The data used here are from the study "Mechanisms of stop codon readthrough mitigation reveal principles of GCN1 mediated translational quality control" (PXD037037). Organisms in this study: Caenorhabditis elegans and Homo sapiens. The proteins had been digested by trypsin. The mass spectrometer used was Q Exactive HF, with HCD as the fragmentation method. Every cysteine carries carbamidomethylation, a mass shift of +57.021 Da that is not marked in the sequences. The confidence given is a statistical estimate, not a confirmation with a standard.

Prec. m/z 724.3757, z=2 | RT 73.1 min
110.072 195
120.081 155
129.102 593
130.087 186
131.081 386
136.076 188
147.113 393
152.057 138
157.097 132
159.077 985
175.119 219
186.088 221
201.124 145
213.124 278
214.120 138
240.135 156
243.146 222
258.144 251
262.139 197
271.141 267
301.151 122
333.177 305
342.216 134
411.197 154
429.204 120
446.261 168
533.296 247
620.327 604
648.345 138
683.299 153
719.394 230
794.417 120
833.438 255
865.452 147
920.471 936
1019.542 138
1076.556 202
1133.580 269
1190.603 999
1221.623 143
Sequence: SAVGGGVSNVSSLADK [secure]
PTMs: none; Calculated mass: 1446.7314 Da; Precursor mass error: +3.7 ppm; Share of listed intensity explained: 77%; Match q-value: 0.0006; Protein match: Cytochrome b-c1 complex subunit 1, mitochondrial (ucr-1, P98080); Peptide ends: one end was not made by the enzyme
Peak annotations: 1190.60 y13+, 159.08 b2+, 920.47 y9+, 620.33 y6+, 129.10 y1-H2O+, 147.11 y1+, 131.08 a2+, 333.18 y3+, 1133.58 y12+, 271.14 VGGG internal, 833.44 y8+, 258.14 b3+, 533.30 y5+, 719.39 y7+, 1076.56 y11+, 262.14 y2+, 130.09 y1-NH3+, 446.26 y4+, 240.14 b3-H2O+, 411.20 b6-H2O+, 201.12 SL internal, 214.12 NV internal, 1019.54 y10+, 157.10 VG internal, 301.15 VSN internal